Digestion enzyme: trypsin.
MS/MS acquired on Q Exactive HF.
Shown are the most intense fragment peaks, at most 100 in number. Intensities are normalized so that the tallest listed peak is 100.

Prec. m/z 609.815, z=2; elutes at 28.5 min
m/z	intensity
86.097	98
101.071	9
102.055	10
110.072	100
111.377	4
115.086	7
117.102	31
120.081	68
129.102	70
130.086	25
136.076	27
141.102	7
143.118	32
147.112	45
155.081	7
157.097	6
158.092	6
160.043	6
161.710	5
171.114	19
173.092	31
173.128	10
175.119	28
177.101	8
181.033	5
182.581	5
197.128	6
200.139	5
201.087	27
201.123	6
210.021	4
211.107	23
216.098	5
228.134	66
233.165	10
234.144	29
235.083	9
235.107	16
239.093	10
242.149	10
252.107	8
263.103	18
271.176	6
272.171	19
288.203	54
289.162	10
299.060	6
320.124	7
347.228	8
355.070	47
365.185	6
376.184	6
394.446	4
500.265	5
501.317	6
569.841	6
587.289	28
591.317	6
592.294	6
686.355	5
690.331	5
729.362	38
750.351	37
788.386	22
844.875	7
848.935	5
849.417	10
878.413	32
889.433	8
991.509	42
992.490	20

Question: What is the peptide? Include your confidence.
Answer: VQLQYSNNPR (prob. 0.99)

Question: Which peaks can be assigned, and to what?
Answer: 86.097: immonium L/I | 101.071: immonium Q | 136.076: immonium Y | 158.092: y1-NH3 | 175.119: y1 | 200.139: a2 | 211.107: b2-NH3 | 228.134: b2 | 272.171: y2 | 500.265: y4 | 587.289: y5 | 750.351: y6 | 878.413: y7

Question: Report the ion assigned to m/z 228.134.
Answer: Peak at m/z 228.134, assigned b2: the first 2 residues (VQ), charge 1+.

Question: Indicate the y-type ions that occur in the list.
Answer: y1, y2, y4, y5, y6 and y7.